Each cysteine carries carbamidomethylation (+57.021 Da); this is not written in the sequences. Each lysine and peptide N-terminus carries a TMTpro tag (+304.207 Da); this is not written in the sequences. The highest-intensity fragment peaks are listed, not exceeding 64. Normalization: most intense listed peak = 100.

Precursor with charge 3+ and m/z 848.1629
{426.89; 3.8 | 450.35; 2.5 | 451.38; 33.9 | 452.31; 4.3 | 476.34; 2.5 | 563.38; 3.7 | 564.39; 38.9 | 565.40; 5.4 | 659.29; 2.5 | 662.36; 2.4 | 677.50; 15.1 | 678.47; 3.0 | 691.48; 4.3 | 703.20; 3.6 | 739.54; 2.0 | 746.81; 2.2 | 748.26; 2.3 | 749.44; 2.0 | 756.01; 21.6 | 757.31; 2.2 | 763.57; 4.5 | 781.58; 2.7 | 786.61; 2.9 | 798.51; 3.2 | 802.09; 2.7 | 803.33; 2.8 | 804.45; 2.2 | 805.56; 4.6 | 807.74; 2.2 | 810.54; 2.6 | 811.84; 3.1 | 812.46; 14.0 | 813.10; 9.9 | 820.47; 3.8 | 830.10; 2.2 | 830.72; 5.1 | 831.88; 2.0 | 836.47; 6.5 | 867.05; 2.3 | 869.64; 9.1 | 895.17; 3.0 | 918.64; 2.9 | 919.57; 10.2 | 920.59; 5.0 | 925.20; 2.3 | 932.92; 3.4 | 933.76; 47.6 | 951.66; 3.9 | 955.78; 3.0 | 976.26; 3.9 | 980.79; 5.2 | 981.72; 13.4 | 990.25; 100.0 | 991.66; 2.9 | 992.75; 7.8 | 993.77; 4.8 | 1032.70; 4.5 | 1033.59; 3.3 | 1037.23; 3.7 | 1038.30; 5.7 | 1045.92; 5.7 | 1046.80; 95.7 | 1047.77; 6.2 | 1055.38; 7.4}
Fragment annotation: 451.38 is y(1), 564.39 is y(2), 677.50 is y(3), 805.56 is y(4), 919.57 is y(5), 1032.70 is y(6), 781.58 is b(4), 951.66 is b(6), 756.01 is b(11) 2+, 812.46 is b(12) 2+, 869.64 is b(13) 2+, 933.76 is b(14) 2+, 990.25 is b(15) 2+, 1046.80 is b(16) 2+, 763.57 is b(4)-H2O, 452.31 is y(1) M+1, 565.40 is y(2) M+1, 678.47 is y(3) M+1, 920.59 is y(5) M+1, 1033.59 is y(6) M+1
Putative peptide: HILLAVAN[+0.9840]DEELNQLLK [95%]
Chemical formula: C102[13C]14H194N24[15N]4O34
Error: +0.2 ppm
Matched intensity: 71%
Cleavages seen: 8 of 16

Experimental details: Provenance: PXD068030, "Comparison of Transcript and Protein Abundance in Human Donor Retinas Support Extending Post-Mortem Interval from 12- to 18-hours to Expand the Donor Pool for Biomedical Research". organism=Homo sapiens. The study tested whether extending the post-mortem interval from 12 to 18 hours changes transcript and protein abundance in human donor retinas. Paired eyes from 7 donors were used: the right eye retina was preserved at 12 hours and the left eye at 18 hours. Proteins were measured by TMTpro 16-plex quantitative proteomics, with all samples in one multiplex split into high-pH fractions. For digestion, trypsin was used. Instrument: Orbitrap Eclipse; fragmentation: CID. MS2 resolution: low (0.5 m/z tolerance).